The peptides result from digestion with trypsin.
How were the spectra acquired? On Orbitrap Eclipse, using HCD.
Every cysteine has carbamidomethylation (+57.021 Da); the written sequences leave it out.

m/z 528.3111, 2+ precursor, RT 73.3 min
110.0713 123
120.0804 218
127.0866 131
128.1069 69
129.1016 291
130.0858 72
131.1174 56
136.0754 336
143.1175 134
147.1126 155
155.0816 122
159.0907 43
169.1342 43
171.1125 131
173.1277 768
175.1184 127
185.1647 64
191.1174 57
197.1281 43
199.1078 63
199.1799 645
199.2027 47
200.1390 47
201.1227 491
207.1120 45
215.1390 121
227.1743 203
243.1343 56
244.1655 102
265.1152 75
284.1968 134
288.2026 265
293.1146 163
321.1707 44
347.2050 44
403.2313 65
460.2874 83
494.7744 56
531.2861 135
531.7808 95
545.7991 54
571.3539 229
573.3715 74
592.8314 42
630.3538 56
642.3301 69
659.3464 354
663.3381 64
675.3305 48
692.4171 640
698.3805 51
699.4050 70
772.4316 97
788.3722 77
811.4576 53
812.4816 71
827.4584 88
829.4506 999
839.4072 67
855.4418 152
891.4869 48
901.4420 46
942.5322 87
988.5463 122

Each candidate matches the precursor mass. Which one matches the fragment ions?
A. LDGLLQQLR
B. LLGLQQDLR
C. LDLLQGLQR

Answer B: LLGLQQDLR.

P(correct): 0.99
Peak labels: 175.1184 y1, 199.1799 a2, 227.1743 b2, 284.1968 b3, 288.2026 y2, 321.1707 y5-H2O++, 403.2313 y3, 531.2861 y4, 659.3464 y5, 772.4316 y6, 829.4506 y7, 942.5322 y8